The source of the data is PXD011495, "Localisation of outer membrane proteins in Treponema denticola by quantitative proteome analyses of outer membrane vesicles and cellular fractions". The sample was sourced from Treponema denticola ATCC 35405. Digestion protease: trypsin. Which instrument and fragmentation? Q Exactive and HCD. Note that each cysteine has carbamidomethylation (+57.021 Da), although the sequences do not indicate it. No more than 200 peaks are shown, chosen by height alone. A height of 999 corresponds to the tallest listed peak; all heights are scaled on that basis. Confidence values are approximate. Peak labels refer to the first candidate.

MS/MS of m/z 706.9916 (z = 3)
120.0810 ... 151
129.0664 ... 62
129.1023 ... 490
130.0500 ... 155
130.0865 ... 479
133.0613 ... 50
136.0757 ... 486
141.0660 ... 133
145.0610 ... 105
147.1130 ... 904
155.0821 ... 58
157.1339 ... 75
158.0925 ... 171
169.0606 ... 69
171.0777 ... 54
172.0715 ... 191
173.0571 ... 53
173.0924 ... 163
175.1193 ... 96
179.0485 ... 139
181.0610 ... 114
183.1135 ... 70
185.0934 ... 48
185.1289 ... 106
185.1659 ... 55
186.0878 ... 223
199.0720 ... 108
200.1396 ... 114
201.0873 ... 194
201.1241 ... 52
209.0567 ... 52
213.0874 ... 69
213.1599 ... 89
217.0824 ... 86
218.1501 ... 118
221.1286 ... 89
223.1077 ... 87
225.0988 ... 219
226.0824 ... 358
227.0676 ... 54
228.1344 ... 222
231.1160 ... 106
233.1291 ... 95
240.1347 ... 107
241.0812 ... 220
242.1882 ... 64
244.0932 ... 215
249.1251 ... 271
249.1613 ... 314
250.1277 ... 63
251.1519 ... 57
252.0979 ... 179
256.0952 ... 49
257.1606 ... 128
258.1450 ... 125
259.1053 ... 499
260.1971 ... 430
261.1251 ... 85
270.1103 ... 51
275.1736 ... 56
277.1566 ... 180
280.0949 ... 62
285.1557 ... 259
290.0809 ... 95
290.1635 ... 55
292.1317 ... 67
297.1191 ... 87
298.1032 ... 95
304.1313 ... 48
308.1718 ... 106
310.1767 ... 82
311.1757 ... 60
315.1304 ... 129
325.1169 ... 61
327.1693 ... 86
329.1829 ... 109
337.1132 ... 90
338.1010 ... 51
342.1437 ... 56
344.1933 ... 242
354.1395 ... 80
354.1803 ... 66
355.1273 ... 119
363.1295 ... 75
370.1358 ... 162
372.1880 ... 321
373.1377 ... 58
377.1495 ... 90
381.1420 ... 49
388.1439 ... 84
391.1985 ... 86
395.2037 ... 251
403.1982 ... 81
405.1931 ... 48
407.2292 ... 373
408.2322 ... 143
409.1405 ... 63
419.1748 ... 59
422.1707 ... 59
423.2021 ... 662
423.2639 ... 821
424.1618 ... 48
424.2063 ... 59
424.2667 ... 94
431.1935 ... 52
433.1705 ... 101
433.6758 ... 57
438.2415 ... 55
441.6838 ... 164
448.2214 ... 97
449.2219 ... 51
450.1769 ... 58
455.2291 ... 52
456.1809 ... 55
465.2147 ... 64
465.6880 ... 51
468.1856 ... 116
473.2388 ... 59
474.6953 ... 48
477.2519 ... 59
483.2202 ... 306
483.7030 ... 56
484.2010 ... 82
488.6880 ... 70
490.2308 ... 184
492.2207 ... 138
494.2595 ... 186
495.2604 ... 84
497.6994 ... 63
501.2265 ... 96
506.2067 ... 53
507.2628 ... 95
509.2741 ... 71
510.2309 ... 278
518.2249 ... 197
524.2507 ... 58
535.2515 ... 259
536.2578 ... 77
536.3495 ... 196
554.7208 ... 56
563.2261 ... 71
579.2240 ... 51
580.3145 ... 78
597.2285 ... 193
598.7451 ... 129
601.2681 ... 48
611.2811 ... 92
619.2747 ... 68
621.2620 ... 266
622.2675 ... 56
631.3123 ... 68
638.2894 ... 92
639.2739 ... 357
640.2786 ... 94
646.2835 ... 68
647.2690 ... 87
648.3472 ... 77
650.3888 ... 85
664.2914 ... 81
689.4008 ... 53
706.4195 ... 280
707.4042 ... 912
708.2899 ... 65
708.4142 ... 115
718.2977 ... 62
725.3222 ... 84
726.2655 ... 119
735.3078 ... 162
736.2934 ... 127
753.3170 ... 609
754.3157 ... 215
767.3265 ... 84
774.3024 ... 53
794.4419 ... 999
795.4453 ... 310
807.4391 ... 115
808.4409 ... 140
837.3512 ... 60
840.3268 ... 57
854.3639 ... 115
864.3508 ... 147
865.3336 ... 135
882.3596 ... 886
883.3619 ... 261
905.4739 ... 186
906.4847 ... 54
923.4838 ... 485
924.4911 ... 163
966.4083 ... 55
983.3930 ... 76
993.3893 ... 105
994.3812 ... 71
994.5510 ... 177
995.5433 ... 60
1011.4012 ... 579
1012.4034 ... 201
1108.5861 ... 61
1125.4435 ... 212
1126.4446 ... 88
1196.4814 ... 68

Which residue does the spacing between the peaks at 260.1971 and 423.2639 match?
Gap 163.0668: tyrosine (Y), residue mass 163.0633.

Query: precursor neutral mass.
Result 2117.953 Da; calc: (m/z − 1.00728) × 3.

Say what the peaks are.
y1 147.1130; y2 260.1971; y3 423.2639; y4 536.3495; y5 650.3888; y7 794.4419; y8 923.4838; b2 173.0571; b4 423.2021; b5 510.2309; b6 639.2739; b7 753.3170; b8 882.3596; b8^2 441.6838; b9 1011.4012; b9^2 506.2067; b10 1125.4435; b10^2 563.2261; b11 1196.4814; b11^2 598.7451; y1-H2O 129.1023; y1-NH3 130.0865; y2-H2O 242.1882; y8-H2O 905.4739; b4-H2O 405.1931; b5-H2O 492.2207; b6-H2O 621.2620; b7-H2O 735.3078; b7-NH3 736.2934; b8-H2O 864.3508; b8-NH3 865.3336; b8-NH3^2 433.1705; b9-H2O 993.3893; a2 145.0610; a3 258.1450; a4 395.2037; a6 611.2811; a7 725.3222; a8 854.3639; internal NA-CO 158.0925; internal GN 172.0715; internal AE-CO 173.0924; internal NA 186.0878; internal SE-H2O 199.0720; internal NI-CO 200.1396; internal AE 201.0873; internal SE 217.0824; internal HS 225.0988; internal EN-H2O 226.0824; internal NI 228.1344; internal EN 244.0932; internal IY-CO 249.1613; internal IH 251.1519; internal SGN 259.1053; internal IY 277.1566; internal GNI 285.1557; internal ENA-H2O 297.1191; internal GIH 308.1718; internal ENA 315.1304; internal HSE 354.1395; internal ENE-H2O 355.1273; internal SGNI 372.1880; internal ENE 373.1377; internal ESGN 388.1439; internal NIY 391.1985; internal GNIY 448.2214; internal HSEN 468.1856; immonium Y 136.0757; b4 isotope 424.2063; y3 isotope 424.2667; b8-NH3^2 isotope 433.6758; internal GNIY isotope 449.2219; b6-H2O isotope 622.2675; b6 isotope 640.2786; b7 isotope 754.3157; y7 isotope 795.4453; b8 isotope 883.3619; y8-H2O isotope 906.4847; y8 isotope 924.4911; b9 isotope 1012.4034; b10 isotope 1126.4446

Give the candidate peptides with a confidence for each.
#1 DGIHSENEENAESGNIYIK - firm, 99%